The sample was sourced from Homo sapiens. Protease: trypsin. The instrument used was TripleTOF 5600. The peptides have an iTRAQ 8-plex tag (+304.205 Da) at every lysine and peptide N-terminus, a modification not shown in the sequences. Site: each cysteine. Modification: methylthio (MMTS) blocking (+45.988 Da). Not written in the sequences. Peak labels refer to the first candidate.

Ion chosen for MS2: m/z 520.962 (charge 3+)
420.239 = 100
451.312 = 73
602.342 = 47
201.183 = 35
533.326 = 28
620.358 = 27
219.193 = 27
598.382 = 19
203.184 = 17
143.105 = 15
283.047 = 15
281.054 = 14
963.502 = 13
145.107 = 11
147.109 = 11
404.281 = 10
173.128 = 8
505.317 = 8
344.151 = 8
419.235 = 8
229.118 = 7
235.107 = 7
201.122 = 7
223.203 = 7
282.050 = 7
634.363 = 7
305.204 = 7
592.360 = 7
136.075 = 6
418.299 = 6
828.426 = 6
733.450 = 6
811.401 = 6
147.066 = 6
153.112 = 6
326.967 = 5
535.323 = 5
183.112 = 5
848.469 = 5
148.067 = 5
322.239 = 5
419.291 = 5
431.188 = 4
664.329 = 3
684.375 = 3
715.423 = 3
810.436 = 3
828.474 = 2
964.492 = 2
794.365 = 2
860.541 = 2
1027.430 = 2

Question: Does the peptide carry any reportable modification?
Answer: None to report.

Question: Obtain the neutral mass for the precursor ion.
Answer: 1559.864 Da, where the mass equals 3 times (m/z − 1.00728).

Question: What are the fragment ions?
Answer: 451.312 is y1; 598.382 is y2; 828.426 is y4; 420.239 is b1; 533.326 is b2; 620.358 is b3; 733.450 is b4; 848.469 is b5; 963.502 is b6; 810.436 is y4-H2O; 811.401 is y4-NH3; 602.342 is b3-H2O; 715.423 is b4-H2O; 592.360 is a3; 229.118 is LD internal

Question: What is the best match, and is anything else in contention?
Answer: DLSLDDFK
Confidence: very strong, 99%

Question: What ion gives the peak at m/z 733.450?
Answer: m/z 733.450 represents b4, namely the first 4 residues (DLSL), charge 1+.

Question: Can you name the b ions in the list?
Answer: b1, b2, b3, b4, b5 and b6.